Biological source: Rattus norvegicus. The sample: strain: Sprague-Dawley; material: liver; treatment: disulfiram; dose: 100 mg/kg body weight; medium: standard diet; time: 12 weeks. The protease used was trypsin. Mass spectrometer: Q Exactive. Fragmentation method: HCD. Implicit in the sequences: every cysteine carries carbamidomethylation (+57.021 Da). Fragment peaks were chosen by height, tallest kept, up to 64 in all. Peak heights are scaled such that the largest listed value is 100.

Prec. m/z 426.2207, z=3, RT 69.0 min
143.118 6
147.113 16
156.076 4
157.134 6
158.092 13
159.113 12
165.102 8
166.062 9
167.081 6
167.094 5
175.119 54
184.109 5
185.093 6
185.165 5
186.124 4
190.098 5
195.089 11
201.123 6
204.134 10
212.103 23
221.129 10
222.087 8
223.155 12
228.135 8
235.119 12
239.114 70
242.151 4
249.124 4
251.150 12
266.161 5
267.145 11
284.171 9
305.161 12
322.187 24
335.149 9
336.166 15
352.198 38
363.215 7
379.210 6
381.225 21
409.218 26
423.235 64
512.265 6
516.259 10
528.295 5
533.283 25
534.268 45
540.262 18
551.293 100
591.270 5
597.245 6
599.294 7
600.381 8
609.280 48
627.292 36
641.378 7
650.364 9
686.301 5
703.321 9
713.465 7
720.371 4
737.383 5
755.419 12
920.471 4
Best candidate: THIGMSVQTFR, probability 0.99
Elemental formula: C55H89N17O16S
Monoisotopic mass: 1275.6394 Da
Mass error: +0.7 ppm
Explained intensity: 69%
Backbone bonds with an ion: 9 of 10
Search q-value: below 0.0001
Precursor neutral mass: 1275.640 Da
Fragment ions:
y4 551.293
b2 239.114
y3 423.235
y1 175.119
b6-18 609.280
y4-17 534.268
b3 352.198
b6 627.292
b4 409.218
y4-18 533.283
y2 322.187
a4 381.225
b5 540.262
y1-17 158.092
int HI 251.150
y2-17 305.161
int HI-28 223.155
y4-18^2 267.145
int TF-28 221.129
y5 650.364
int VQ 228.135
a6 599.294
a5 512.265
int TF 249.124
y6-17 720.371